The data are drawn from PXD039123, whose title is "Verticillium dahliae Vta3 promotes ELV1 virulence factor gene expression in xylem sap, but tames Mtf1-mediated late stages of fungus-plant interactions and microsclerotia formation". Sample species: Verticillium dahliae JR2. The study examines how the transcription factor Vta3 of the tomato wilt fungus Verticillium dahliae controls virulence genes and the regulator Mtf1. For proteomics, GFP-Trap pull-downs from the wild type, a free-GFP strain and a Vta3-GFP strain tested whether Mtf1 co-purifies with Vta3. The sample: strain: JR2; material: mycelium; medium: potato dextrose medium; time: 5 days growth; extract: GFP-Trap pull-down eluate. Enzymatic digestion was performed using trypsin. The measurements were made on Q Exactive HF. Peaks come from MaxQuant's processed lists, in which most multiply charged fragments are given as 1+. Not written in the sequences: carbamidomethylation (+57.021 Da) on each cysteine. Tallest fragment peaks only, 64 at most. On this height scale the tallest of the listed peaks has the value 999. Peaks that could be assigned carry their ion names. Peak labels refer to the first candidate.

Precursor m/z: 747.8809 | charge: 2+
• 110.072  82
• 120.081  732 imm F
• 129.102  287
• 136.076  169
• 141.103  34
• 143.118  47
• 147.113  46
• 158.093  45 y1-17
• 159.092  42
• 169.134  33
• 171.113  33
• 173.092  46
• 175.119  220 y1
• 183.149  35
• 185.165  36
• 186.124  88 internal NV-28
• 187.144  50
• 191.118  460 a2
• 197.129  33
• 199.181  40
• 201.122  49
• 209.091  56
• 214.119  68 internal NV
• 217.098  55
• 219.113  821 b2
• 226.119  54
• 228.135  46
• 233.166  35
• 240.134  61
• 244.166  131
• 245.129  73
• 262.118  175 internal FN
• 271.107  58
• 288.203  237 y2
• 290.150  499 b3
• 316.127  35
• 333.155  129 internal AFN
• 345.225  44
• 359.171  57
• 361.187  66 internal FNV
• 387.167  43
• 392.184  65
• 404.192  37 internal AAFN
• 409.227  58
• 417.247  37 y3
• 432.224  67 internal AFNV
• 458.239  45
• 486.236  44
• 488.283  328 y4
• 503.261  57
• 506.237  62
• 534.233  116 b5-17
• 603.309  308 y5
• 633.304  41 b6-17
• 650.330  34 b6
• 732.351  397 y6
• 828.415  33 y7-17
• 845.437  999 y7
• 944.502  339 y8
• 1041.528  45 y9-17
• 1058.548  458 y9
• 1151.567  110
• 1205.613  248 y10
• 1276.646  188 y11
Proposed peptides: {"FAAFNVLEDAELR": "99%"}
Molecular formula: C68H103N17O21 | Precursor error: -2.8 ppm | Matched intensity: 76% | Protein: Monothiol glutaredoxin-5, mitochondrial (BJF96_g5206, A0A2J8EC96) | Residues: 88-100 | Species: Verticillium dahliae | Precursor neutral mass: 1493.747 Da | Order not shown by the fragments: F1-A2